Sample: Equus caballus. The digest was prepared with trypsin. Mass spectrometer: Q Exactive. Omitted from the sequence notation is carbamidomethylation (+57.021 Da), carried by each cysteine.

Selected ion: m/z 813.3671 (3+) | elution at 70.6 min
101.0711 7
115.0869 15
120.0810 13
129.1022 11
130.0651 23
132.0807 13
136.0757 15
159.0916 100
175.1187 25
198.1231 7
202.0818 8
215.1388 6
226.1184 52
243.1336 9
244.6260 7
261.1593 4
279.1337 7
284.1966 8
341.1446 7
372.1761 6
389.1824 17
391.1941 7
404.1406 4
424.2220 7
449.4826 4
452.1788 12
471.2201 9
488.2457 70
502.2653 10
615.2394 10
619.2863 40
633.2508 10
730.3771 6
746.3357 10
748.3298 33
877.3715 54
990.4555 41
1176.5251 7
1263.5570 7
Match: EDPQYLLDSNSWIEEMPSER
Estimated confidence: confident
Elemental formula: C105H156N26O39S
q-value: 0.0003
Protein: C4a anaphylatoxin (LOC100059239, A0A9L0R7H5)
Protein positions: 1697-1716
Precursor neutral mass: 2437.079 Da
Residues the ladder does not order: E1-Y5, L7-N10, S18-E19
Annotation:
ion	m/z
imm. Q	101.0711
imm. Y	136.0757
imm. W	159.0916
y1	175.1187
int PQ-CO	198.1231
int SN	202.0818
int IE-CO	215.1388
int PQ	226.1184
int IE	243.1336
y4^2	244.6260
int DPQ	341.1446
int IEE	372.1761
int PQY	389.1824
y3	391.1941
int DSNS	404.1406
b4-H2O	452.1788
y4-NH3	471.2201
y4	488.2457
int PQYL	502.2653
b5-H2O	615.2394
y5	619.2863
b5	633.2508
int PQYLLD	730.3771
b6	746.3357
y6	748.3298
y7	877.3715
y8	990.4555
y9	1176.5251
y10	1263.5570